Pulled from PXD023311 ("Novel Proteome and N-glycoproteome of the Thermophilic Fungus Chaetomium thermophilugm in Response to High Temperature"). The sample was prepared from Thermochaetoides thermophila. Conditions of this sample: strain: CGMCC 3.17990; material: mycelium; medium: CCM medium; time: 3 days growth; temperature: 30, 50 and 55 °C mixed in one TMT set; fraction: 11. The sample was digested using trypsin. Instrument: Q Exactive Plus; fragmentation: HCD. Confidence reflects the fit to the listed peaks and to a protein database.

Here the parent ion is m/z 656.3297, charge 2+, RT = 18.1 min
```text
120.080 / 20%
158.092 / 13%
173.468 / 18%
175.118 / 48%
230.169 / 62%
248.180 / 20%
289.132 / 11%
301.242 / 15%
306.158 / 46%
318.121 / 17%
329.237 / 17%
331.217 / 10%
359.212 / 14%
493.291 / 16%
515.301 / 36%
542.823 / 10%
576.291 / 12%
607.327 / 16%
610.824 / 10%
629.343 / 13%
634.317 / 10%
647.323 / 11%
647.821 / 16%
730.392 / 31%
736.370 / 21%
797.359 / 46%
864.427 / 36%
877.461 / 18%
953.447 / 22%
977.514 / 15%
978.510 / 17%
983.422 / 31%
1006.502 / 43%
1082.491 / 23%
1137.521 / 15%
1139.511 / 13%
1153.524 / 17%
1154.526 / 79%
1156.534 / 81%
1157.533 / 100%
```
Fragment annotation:
immonium F 120.080
y1-NH3+ 158.092
y1+ 175.118
intact tag 230.169
y2-NH3+ 318.121
a1+ 331.217
b1+ 359.212
y4+ 576.291
b3+ 607.327
prec-H2O++ 647.323
prec-NH3++ 647.821
b4+ 736.370
b5+ 864.427
y7+ 953.447
b6+ 977.514
b6+ isotope 978.510
First choice: (+229.16)-ETFEQLC(+57.02)R, 0.99
Modifications: a TMT 6/10/11-plex tag on the N-terminus and carbamidomethylation on C7
Chemical formula: C53[13C]4H91N14[15N]O18S
Theoretical neutral mass: 1310.6492 Da
Bond coverage: 6 of 7
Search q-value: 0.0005
Protein: Clavaminate synthase-like protein (CTHT_0054980, G0SBW0)
Residues: 147-154
Protein's organism: Chaetomium thermophilum
Neutral mass: 1310.645 Da
Residues whose order the peaks leave open: T2-F3